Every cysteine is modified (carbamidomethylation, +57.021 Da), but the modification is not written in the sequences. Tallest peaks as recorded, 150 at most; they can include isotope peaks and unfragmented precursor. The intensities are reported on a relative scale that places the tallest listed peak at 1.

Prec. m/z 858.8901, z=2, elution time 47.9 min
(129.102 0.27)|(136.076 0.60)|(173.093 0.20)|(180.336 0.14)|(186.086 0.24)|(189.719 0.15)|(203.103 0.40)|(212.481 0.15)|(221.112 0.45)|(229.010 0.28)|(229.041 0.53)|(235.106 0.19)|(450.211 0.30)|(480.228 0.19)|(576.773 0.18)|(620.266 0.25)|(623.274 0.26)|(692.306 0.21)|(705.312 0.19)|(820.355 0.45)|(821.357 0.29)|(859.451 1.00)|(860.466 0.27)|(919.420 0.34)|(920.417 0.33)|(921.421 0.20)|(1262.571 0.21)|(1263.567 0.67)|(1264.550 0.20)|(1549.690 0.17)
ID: KDSMSAAEVGTGQYATT
Probability: 0.90
Formula: C70H113N19O29S
Error: -0.9 ppm
Cleavages seen: 5 of 16
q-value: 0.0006
Measured neutral mass: 1715.766 Da
Stretches of unproven order: K1-A6, A7-E8, G10-Q13, Y14-A15
Peak assignments:
m/z 136.076: imm. Y
m/z 173.093: internal-AT
m/z 186.086: internal-GQ
m/z 203.103: y2-H2O
m/z 221.112: y2
m/z 235.106: internal-YA
m/z 620.266: b6
m/z 623.274: y6-NH3
m/z 820.355: b8
m/z 821.357: b8 M+1
m/z 919.420: b9
m/z 920.417: b9 M+1
m/z 921.421: b9 M+2
m/z 1262.571: b13

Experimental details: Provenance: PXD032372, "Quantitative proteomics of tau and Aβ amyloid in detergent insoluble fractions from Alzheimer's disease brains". Species of origin: Homo sapiens. Experimental condition: material: frontal cortex; clinical group: Alzheimer's disease. Digest: Lys-N. Tandem mass spectra were obtained on Orbitrap Eclipse by means of HCD fragmentation.